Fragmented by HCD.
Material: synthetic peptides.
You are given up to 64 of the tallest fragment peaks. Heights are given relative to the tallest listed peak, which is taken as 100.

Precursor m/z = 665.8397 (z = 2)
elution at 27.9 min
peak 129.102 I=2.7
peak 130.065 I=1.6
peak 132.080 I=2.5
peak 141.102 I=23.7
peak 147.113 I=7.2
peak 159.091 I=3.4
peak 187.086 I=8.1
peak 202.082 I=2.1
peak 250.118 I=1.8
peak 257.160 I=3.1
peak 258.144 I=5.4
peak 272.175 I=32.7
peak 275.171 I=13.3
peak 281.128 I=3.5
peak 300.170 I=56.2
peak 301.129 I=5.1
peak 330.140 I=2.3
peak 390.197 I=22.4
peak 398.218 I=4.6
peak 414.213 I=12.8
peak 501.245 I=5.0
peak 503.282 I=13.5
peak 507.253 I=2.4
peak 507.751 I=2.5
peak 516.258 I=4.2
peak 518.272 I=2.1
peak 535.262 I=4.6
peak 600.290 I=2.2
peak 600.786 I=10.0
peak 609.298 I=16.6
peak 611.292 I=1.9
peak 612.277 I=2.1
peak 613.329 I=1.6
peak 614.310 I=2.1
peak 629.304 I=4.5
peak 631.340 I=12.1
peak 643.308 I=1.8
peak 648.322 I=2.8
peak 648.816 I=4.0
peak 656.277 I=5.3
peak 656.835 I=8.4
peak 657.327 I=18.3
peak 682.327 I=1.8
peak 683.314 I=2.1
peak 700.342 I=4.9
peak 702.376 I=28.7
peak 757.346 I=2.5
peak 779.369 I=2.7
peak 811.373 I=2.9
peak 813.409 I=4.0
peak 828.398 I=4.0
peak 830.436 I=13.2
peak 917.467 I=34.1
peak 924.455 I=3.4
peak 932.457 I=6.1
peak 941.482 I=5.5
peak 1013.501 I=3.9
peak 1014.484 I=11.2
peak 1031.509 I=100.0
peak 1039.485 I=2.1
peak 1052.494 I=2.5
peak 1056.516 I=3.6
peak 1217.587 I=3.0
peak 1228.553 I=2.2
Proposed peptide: LWNSQAQIDQK
Reliability: high
Lower-ranked matches: n/a
Chemical formula: C58H91N17O19; Theoretical neutral mass: 1329.6677 Da; Error: -2.2 ppm; Share of listed intensity explained: 86%
Annotation:
peak 129.102 I=2.7 y1-H2O+
peak 130.065 I=1.6 ?
peak 132.080 I=2.5 ?
peak 141.102 I=23.7 ?
peak 147.113 I=7.2 y1+
peak 159.091 I=3.4 immonium W
peak 187.086 I=8.1 ?
peak 202.082 I=2.1 int(NS)
peak 250.118 I=1.8 ?
peak 257.160 I=3.1 y2-H2O+
peak 258.144 I=5.4 y2-NH3+
peak 272.175 I=32.7 a2+
peak 275.171 I=13.3 y2+
peak 281.128 I=3.5 ?
peak 300.170 I=56.2 b2+
peak 301.129 I=5.1 int(WN)
peak 330.140 I=2.3 int(NSQ)
peak 390.197 I=22.4 y3+
peak 398.218 I=4.6 ?
peak 414.213 I=12.8 b3+
peak 501.245 I=5.0 b4+
peak 503.282 I=13.5 y4+
peak 507.253 I=2.4 y9-H2O++
peak 507.751 I=2.5 y9-H2O++ isotope
peak 516.258 I=4.2 y9++
peak 518.272 I=2.1 ?
peak 535.262 I=4.6 ?
peak 600.290 I=2.2 y10-H2O++
peak 600.786 I=10.0 y10-NH3++
peak 609.298 I=16.6 y10++
peak 611.292 I=1.9 b5-H2O+
peak 612.277 I=2.1 b5-NH3+
peak 613.329 I=1.6 y5-H2O+
peak 614.310 I=2.1 y5-NH3+
peak 629.304 I=4.5 b5+
peak 631.340 I=12.1 y5+
peak 643.308 I=1.8 ?
peak 648.322 I=2.8 ?
peak 648.816 I=4.0 ?
peak 656.277 I=5.3 ?
peak 656.835 I=8.4 p-H2O++
peak 657.327 I=18.3 p-NH3++
peak 682.327 I=1.8 b6-H2O+
peak 683.314 I=2.1 b6-NH3+
peak 700.342 I=4.9 b6+
peak 702.376 I=28.7 y6+
peak 757.346 I=2.5 ?
peak 779.369 I=2.7 ?
peak 811.373 I=2.9 b7-NH3+
peak 813.409 I=4.0 y7-NH3+
peak 828.398 I=4.0 b7+
peak 830.436 I=13.2 y7+
peak 917.467 I=34.1 y8+
peak 924.455 I=3.4 b8-NH3+
peak 932.457 I=6.1 ?
peak 941.482 I=5.5 b8+
peak 1013.501 I=3.9 y9-H2O+
peak 1014.484 I=11.2 y9-NH3+
peak 1031.509 I=100.0 y9+
peak 1039.485 I=2.1 b9-NH3+
peak 1052.494 I=2.5 ?
peak 1056.516 I=3.6 b9+
peak 1217.587 I=3.0 y10+
peak 1228.553 I=2.2 ?